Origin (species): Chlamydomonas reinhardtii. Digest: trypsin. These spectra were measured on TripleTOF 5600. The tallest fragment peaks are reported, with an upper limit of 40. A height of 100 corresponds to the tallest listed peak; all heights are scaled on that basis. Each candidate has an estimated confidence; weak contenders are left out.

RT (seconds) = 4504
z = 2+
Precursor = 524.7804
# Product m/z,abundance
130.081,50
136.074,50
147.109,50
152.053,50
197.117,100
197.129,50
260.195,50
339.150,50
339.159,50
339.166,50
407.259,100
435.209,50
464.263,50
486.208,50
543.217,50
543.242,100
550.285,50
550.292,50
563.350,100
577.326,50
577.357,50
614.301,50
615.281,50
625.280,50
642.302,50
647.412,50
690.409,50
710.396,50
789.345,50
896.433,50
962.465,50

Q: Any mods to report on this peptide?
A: Yes. Mods: cyclisation to pyroglutamate on the N-terminus and oxidation on M4.

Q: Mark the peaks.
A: 260.195: y(2) | 407.259: y(3) | 563.350: y(5) | 710.396: y(6) | 339.166: b(3) | 486.208: b(4) | 543.217: b(5) | 642.302: b(6) | 789.345: b(7) | 197.129: a(2)

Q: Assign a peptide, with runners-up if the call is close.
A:
1. (pyro)-QLNM(ox)GVFLK, 0.99

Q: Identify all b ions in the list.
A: b3, b4, b5, b6 and b7.